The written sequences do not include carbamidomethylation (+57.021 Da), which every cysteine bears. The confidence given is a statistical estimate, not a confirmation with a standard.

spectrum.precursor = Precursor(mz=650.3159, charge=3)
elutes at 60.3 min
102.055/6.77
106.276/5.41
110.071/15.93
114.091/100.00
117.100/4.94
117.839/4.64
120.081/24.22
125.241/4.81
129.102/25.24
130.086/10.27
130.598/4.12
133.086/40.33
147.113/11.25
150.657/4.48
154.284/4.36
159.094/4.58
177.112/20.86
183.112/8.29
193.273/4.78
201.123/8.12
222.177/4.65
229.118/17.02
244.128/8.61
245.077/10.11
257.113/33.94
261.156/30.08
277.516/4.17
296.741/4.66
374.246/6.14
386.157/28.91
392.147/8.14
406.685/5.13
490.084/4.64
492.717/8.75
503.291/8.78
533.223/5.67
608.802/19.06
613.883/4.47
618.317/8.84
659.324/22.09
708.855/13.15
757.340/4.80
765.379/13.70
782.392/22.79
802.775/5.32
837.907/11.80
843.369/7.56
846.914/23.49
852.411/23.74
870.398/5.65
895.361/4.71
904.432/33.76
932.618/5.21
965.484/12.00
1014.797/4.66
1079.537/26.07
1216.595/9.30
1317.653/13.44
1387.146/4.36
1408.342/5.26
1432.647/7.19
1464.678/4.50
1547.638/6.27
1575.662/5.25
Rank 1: (ac)-VDEFVTHNLSFDEINK
Match probability: 0.99
Runners-up: none
Modified residues: acetylation on the N-terminus
Precursor error: +2.3 ppm
Protein match: Alcohol dehydrogenase class-3 (ADH5, P11766)
Peaks accounted for:
  147.11 y(1)
  261.16 y(2)
  618.32 y(5)
  765.38 y(6)
  852.41 y(7)
  965.48 y(8)
  1079.54 y(9)
  1216.60 y(10)
  608.80 y(10)^2
  1317.65 y(11)
  659.32 y(11)^2
  708.86 y(12)^2
  782.39 y(13)^2
  846.91 y(14)^2
  904.43 y(15)^2
  257.11 b(2)
  386.16 b(3)
  533.22 b(4)
  870.40 b(7)
  492.72 b(8)^2
  129.10 y(1)-18
  130.09 y(1)-17
  244.13 y(2)-17
  837.91 y(14)-18^2
  114.09 a(1)
  229.12 a(2)
  183.11 internal VT-18
  201.12 internal VT
  245.08 internal DE
  392.15 internal DEF
  102.06 immonium E
  110.07 immonium H
  120.08 immonium F

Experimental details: The sample was obtained from Homo sapiens. Enzyme: trypsin. The experiment used HCD for fragmentation.